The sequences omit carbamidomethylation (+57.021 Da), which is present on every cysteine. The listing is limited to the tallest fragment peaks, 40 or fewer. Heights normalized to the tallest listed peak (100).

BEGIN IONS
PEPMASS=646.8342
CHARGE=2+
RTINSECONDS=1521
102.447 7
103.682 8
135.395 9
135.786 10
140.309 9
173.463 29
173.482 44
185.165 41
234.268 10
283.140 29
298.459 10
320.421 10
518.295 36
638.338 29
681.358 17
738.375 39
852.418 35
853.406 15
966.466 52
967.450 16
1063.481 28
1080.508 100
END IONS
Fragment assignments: 185.17 a2, 518.30 y4, 681.36 y5, 738.38 y6, 852.42 y7, 966.47 y8, 1063.48 y9-NH3, 1080.51 y9
Putative peptide: VINNNGYTIER [99%]
PTMs: none
Molecular formula: C55H89N17O19
Error: +1.4 ppm
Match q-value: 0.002
Specificity: one end was not made by the enzyme
Order not shown by the fragments: V1-I2, T8-R11

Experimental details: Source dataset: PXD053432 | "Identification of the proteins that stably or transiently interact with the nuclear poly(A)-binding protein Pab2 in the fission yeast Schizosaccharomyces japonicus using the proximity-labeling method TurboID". The sample under study is from Schizosaccharomyces japonicus. The proteins were cleaved with trypsin. Spectra were recorded on Orbitrap Fusion using HCD fragmentation.